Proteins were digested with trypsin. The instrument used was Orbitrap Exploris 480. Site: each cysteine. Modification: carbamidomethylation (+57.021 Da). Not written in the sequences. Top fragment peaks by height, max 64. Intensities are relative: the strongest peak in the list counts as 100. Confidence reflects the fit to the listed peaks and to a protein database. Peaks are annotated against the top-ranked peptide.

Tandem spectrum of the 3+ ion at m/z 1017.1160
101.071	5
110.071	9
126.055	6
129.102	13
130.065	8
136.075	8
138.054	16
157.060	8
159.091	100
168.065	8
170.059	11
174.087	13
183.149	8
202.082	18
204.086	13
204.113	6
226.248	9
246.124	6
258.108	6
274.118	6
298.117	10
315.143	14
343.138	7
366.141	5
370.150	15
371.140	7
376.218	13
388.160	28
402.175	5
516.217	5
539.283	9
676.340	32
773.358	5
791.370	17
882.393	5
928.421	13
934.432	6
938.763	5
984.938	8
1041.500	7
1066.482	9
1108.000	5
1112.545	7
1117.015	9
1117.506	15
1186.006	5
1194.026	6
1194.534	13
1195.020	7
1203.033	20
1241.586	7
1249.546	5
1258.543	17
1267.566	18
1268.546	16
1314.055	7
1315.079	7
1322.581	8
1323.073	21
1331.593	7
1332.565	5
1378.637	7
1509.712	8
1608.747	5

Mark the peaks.
376.218 [y3], 539.283 [y4], 676.340 [y5], 791.370 [y6], 928.421 [y7], 1041.500 [y8], 1112.545 [y9], 1241.586 [y10], 1378.637 [y11], 1509.712 [y12], 1608.747 [y13], 934.432 [y15^2], 984.938 [y16^2], 1066.482 [y17^2], 1117.015 [y18^2], 1203.033 [y20^2], 1267.566 [y21^2], 1331.593 [y22^2], 202.082 [b2], 388.160 [b3], 516.217 [b4], 129.102 [y1-H2O], 773.358 [y6-H2O], 1108.000 [y18-H2O^2], 1194.026 [y20-H2O^2], 1194.534 [y20-NH3^2], 1258.543 [y21-H2O^2], 1322.581 [y22-H2O^2], 1323.073 [y22-NH3^2], 370.150 [b3-H2O], 371.140 [b3-NH3], 174.087 [a2], 246.124 [SW-CO internal], 258.108 [QE internal], 274.118 [SW internal], 315.143 [WQ internal], 402.175 [SWQ internal], 101.071 [imm. Q], 110.071 [imm. H], 136.075 [imm. Y], 159.091 [imm. W]

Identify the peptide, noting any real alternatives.
NSWQEGDTYTCVVMHEALHN[+0.9840]HYTQK - high, 99%